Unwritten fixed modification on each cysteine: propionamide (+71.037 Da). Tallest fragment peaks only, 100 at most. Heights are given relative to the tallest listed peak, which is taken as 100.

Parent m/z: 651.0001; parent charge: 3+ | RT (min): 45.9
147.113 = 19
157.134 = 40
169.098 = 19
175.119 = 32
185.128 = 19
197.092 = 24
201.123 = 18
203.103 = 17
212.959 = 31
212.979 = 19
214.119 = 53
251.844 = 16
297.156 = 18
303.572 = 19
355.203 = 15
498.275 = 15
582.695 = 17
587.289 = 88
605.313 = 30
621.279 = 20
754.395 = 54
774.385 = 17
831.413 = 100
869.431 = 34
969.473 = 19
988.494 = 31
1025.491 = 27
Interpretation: VNTEGGAIALGHPLGASGCR (90%)
Mods: only the fixed ones; Error: +2.2 ppm; Explained intensity: 55%; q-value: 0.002; Residues whose order the peaks leave open: V1-N2, T3-E4, G5-I8, A9-L10, G11-H12, P13-L14, G15-C19
Annotated peaks: 175.119 y(1); 621.279 y(6); 831.413 y(8); 1025.491 y(10); 605.313 y(12)++; 754.395 y(16)++; 869.431 y(18)++; 214.119 b(2); 197.092 b(2)-NH3; 297.156 b(3)-H2O; 157.134 AI-CO internal; 185.128 AI internal

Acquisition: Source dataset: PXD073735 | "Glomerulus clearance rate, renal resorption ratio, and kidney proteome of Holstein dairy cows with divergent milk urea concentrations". The material is from Bos taurus. The sample: strain: German Holstein; material: kidney cortex and medulla; medium: total mixed ration, 15% crude protein. The digesting enzyme was trypsin. These spectra were measured on Q Exactive HF.